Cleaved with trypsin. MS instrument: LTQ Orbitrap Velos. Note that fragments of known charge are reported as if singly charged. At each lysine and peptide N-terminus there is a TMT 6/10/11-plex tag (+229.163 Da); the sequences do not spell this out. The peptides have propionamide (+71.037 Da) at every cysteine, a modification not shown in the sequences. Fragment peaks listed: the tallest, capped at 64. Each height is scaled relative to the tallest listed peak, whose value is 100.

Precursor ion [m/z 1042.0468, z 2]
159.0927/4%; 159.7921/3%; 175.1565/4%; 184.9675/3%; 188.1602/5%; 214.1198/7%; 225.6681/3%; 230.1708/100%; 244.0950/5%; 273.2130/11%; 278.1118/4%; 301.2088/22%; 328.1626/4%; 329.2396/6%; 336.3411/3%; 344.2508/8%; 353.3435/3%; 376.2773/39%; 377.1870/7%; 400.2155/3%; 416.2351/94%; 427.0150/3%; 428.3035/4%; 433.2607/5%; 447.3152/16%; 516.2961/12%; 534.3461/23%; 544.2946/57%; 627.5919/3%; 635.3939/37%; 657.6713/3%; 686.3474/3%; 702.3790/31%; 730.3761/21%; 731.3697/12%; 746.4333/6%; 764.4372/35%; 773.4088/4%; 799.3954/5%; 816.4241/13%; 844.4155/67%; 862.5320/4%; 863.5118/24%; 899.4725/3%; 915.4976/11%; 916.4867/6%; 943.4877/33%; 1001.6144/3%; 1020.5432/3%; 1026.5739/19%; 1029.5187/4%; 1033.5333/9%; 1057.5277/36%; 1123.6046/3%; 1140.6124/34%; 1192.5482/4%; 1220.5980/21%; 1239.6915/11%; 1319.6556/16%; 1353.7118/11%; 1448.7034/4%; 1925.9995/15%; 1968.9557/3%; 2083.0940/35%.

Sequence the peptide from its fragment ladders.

Precursor m/z 1042.0468, charge 2+, neutral mass 2082.079 Da.

From a start of water plus a proton (19.018), the y ions read from the C-terminal end:
y1 376.2773: +357.2595 = K(+229.16)
y2 447.3152: +71.0379 = A
y3 534.3461: +87.0309 = S
y4 635.3939: +101.0478 = T
y5 764.4372: +129.0433 = E
y6 863.5118: +99.0746 = V
y7 1026.5739: +163.0621 = Y
y8 1140.6124: +114.0385 = N
y9 1239.6915: +99.0791 = V
Going from the last y ion to the whole peptide (MH+): 843.39 = an unresolved gap

b series, read from the N-terminus, starting from a proton (1.007):
b1 301.2088: +300.2015 = A with the terminal +229.16
b2 416.2351: +115.0263 = D
b3 544.2946: +128.0595 = Q
b4 730.3761: +186.0815 = W
b5 844.4155: +114.0394 = N
b6 943.4877: +99.0722 = V
b7 1057.5277: +114.0400 = N
b8 1220.5980: +163.0703 = Y
b9 1319.6556: +99.0576 = V
b10 1448.7034: +129.0478 = E

Calculated mass 2082.079 Da; matched peptide ADQWNVNYVETSAK.

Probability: 0.99
Fragment ions: {"159.0927": "imm W", "214.1198": "internal-NV", "230.1708": "tag ion", "244.0950": "internal-DQ", "273.2130": "a1", "278.1118": "internal-NY", "301.2088": "b1", "328.1626": "internal-NVN", "376.2773": "y1", "416.2351": "b2", "447.3152": "y2", "516.2961": "a3", "534.3461": "y3", "544.2946": "b3", "635.3939": "y4", "702.3790": "a4", "730.3761": "b4", "746.4333": "y5-H2O", "764.4372": "y5", "816.4241": "a5", "844.4155": "b5", "863.5118": "y6", "915.4976": "a6", "943.4877": "b6", "1026.5739": "y7", "1033.5333": "parent-NH3++", "1057.5277": "b7", "1140.6124": "y8", "1220.5980": "b8", "1239.6915": "y9", "1319.6556": "b9", "1353.7118": "y10", "1448.7034": "b10", "2083.0940": "parent"}